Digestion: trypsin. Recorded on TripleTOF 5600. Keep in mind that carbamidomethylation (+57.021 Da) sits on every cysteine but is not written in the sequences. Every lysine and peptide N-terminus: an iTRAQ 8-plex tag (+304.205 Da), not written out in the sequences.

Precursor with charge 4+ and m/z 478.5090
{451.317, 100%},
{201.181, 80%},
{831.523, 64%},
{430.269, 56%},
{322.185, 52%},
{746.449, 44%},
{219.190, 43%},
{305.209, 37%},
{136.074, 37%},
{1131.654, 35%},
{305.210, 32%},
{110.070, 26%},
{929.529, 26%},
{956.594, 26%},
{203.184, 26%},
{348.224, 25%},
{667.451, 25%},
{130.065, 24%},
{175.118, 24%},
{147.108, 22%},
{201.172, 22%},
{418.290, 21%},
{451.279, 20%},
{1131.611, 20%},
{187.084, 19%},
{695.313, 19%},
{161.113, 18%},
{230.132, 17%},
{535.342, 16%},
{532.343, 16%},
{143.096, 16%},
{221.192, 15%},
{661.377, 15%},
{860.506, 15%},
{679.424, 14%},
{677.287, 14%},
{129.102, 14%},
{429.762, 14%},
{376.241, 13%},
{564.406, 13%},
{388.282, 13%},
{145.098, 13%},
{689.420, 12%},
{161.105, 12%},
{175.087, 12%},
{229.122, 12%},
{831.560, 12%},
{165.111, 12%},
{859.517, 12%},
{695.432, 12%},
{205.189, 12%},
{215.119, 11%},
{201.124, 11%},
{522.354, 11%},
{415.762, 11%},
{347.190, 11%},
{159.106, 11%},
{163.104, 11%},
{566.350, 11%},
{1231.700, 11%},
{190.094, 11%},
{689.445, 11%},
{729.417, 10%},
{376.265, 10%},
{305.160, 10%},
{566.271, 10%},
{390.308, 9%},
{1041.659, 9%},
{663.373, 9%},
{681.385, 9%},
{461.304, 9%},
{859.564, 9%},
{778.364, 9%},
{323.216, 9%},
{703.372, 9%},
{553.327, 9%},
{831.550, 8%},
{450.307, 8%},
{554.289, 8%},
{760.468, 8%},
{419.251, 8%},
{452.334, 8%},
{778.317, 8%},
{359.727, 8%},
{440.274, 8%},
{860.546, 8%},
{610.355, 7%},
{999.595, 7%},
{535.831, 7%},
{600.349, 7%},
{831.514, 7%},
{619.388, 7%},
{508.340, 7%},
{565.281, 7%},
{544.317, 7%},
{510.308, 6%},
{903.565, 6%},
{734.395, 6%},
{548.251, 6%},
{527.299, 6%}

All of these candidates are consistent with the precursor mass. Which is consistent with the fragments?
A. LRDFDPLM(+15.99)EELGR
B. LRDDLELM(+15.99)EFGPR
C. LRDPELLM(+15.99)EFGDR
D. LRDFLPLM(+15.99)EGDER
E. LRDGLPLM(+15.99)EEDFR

LRDGLPLM(+15.99)EEDFR, labeled E.

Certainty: very high
What each peak is: 430.27 -> b(5)++, 322.19 -> y(2)+, 746.45 -> b(4)+, 305.21 -> whole tag, 956.59 -> b(6)+, 175.12 -> y(1)+, 418.29 -> b(1)+, 695.31 -> y(5)+, 535.34 -> b(7)++, 677.29 -> y(5)-H2O+, 689.42 -> b(3)+, 859.52 -> b(5)+, 729.42 -> b(4)-NH3+, 305.16 -> y(2)-NH3+, 390.31 -> a(1)+, 600.35 -> b(8)-NH3++, 548.25 -> y(4)-H2O+